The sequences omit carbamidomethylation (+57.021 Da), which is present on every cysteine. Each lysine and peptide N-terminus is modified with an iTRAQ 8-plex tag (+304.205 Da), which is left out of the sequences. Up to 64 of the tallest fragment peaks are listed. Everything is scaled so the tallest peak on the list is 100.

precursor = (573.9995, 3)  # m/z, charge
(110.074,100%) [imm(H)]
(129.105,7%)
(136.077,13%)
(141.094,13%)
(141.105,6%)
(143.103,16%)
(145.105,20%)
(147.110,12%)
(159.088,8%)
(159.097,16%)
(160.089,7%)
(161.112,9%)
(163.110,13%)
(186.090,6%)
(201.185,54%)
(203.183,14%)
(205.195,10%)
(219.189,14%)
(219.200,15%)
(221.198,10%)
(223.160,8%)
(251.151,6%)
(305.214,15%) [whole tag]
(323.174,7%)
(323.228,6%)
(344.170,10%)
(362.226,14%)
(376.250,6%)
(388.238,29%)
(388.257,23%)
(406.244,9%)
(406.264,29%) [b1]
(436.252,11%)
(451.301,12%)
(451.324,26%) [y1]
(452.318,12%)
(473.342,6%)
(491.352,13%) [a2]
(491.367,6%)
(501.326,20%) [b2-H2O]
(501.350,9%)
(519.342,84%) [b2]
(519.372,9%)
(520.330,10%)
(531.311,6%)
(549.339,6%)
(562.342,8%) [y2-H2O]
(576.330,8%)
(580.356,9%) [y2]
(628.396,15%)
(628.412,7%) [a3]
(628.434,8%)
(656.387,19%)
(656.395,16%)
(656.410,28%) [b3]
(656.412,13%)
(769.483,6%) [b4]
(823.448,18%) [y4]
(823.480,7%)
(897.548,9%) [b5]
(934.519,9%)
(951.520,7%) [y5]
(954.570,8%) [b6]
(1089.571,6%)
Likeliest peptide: TLHLQGWEK
Match probability: 99%
Runners-up: none found
Modified residues: only the fixed ones; Theoretical neutral mass: 1718.9929 Da; Mass error: -9.4 ppm; Intensity explained: 40%; Cleavages seen: 8 of 8; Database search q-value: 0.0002; Stretches of unproven order: none

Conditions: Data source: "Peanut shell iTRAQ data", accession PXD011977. Organism: Arachis hypogaea. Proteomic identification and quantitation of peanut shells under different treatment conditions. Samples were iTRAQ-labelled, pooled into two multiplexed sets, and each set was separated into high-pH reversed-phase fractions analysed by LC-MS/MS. Sample details: run type: fraction series; material: shell; extract: high-pH reversed-phase peptide fraction; itraq channels: mixed treatment conditions. The enzyme used for digestion was trypsin. MS used: TripleTOF 5600.